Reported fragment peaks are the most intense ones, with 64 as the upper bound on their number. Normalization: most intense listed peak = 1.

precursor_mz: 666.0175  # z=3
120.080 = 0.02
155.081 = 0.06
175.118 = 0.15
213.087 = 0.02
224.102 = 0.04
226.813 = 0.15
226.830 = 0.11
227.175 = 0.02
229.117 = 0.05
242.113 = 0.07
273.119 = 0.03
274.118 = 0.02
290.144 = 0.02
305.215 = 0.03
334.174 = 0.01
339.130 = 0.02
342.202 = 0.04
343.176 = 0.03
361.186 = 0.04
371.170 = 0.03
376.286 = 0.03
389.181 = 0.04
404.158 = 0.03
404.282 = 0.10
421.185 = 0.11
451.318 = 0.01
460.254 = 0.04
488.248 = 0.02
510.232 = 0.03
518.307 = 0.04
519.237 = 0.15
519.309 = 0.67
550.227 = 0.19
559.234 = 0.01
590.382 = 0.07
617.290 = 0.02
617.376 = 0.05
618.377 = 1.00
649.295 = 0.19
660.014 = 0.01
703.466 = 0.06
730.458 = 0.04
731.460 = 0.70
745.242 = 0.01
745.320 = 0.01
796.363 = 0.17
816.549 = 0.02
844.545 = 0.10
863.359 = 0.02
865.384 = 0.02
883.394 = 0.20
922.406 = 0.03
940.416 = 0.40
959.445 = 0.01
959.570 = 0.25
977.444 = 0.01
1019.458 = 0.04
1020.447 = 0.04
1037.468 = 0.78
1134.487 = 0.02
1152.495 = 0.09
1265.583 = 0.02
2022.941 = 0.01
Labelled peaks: 120.08 = imm F, 155.08 = internal-PG, 175.12 = y(1), 213.09 = internal-DP, 224.10 = internal-PGS-18, 227.18 = internal-LL, 229.12 = internal-LD, 242.11 = internal-PGS, 273.12 = y(2)-17, 290.14 = y(2), 305.22 = cleaved tag, 334.17 = internal-SFV, 342.20 = internal-LLD, 376.29 = a(1), 389.18 = internal-PGSF, 404.16 = y(3)-17, 404.28 = b(1), 421.19 = y(3), 488.25 = internal-PGSFV, 510.23 = y(9)-18^2, 519.24 = y(9)^2, 519.31 = b(2), 550.23 = y(4), 590.38 = a(3), 617.29 = internal-PGSFVE, 618.38 = b(3), 649.30 = y(5), 660.01 = prec-18^3, 703.47 = a(4), 731.46 = b(4), 796.36 = y(6), 816.55 = a(5), 844.55 = b(5), 865.38 = y(7)-18, 883.39 = y(7), 922.41 = y(8)-18, 940.42 = y(8), 959.57 = b(6), 1019.46 = y(9)-18, 1020.45 = y(9)-17, 1037.47 = y(9), 1134.49 = y(10)-18, 1152.50 = y(10), 1265.58 = y(11)
Leading candidate: [TMTpro]-VDVLLDPGSFVEMDR, firm, 99%
Molecular formula: C82[13C]7H143N19[15N]2O28S
Theoretical neutral mass: 1995.0308 Da
Precursor mass error: -0.0 ppm
Share of listed intensity explained: 90%
Backbone bonds with an ion: 14 of 14
Source protein: Propionyl-CoA carboxylase beta chain (pccB, Q6MGR4)
Order taken from the database: none

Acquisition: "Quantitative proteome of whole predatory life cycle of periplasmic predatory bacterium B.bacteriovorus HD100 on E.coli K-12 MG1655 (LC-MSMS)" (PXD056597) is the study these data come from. The sample was prepared from Bdellovibrio bacteriovorus HD100. Conditions of this sample: strain: HD100 and K-12 MG1655; material: cell pellet; genotype: wild type; medium: Ca/HEPES buffer. Enzyme used for proteolysis: trypsin. Measurements were performed with Orbitrap Fusion Lumos as the instrument.